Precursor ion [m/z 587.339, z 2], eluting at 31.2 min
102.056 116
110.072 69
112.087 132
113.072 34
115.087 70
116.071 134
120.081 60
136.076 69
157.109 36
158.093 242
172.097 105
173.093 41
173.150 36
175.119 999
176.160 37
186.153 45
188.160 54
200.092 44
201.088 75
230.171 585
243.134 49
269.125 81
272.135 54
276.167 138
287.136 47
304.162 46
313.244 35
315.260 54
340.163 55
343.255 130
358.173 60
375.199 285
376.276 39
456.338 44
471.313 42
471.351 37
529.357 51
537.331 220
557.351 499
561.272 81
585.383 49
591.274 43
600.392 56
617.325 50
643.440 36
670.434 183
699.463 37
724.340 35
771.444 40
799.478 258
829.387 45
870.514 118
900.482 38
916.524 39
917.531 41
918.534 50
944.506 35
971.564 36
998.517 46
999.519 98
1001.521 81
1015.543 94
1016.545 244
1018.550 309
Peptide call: (tmt)-VK(succ)LEAER
How sure: fairly high
Monoisotopic mass: 1172.6604 Da
Matched intensity: 55%
Cleavages seen: 5 of 6
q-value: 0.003
Measured neutral mass: 1172.663 Da
Residues the ladder does not order: V1-K2
Fragment assignments:
102.056 116 immonium E
110.072 69 ?
112.087 132 immonium R-NH3
113.072 34 ?
115.087 70 ?
116.071 134 ?
120.081 60 ?
136.076 69 ?
157.109 36 y(1)-H2O
158.093 242 y(1)-NH3
172.097 105 ?
173.093 41 int. EA-CO
173.150 36 ?
175.119 999 y(1)
176.160 37 ?
186.153 45 ?
188.160 54 ?
200.092 44 ?
201.088 75 int. EA
230.171 585 tag ion
243.134 49 int. LE
269.125 81 ?
272.135 54 ?
276.167 138 ?
287.136 47 y(2)-NH3
304.162 46 y(2)
313.244 35 ?
315.260 54 ?
340.163 55 ?
343.255 130 ?
358.173 60 y(3)-NH3
375.199 285 y(3)
376.276 39 ?
456.338 44 ?
471.313 42 ?
471.351 37 ?
529.357 51 a(2)
537.331 220 ?
557.351 499 b(2)
561.272 81 ?
585.383 49 ?
591.274 43 ?
600.392 56 ?
617.325 50 y(5)
643.440 36 ?
670.434 183 b(3)
699.463 37 ?
724.340 35 ?
771.444 40 ?
799.478 258 b(4)
829.387 45 ?
870.514 118 b(5)
900.482 38 ?
916.524 39 ?
917.531 41 ?
918.534 50 ?
944.506 35 ?
971.564 36 ?
998.517 46 ?
999.519 98 ?
1001.521 81 ?
1015.543 94 ?
1016.545 244 ?
1018.550 309 ?

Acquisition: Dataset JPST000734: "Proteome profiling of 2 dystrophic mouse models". The sample analysed here came from Mus musculus. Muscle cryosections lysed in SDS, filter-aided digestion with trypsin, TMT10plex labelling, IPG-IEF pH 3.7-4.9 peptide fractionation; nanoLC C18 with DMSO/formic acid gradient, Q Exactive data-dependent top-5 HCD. The protein sample was treated with trypsin for digestion. Acquired on Q Exactive with HCD.